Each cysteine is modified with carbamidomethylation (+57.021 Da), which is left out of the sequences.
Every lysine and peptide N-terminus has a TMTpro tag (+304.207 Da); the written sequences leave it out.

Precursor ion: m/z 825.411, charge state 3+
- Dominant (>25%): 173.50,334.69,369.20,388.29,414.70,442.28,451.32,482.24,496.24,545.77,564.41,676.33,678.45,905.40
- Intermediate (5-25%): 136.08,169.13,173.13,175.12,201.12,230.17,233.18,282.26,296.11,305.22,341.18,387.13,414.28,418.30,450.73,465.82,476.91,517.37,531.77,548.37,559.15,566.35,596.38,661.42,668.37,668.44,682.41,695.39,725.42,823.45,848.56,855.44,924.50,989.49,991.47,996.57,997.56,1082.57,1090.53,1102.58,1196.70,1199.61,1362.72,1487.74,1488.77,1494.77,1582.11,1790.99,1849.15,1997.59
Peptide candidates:
* HPECYVCTDCGINLK (confidence 99%)
Intensity explained: 43% | Backbone bonds with an ion: 9 of 14 | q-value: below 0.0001 | From protein: PDZ and LIM domain protein 1 (Pdlim1, O70400) | Protein's organism: Mus musculus | Observed mass: 2473.211 Da
Peak labels: Y immonium 136.08; whole tag 305.22; b3++ 334.69; int. PEC 387.13; a1 414.28; b4++ 414.70; b1 442.28; y1 451.32; b5++ 496.24; b6++ 545.77; y2 564.41; y3-NH3 661.42; b3 668.37; y3 678.45; y5 848.56; b5 991.47; b6 1090.53

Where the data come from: The sample analysed here came from Mus musculus. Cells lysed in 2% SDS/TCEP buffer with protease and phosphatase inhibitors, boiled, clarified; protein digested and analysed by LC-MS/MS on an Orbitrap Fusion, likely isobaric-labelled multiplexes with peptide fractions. Enzyme: trypsin. Tandem mass spectra were obtained on Orbitrap Fusion by means of HCD fragmentation.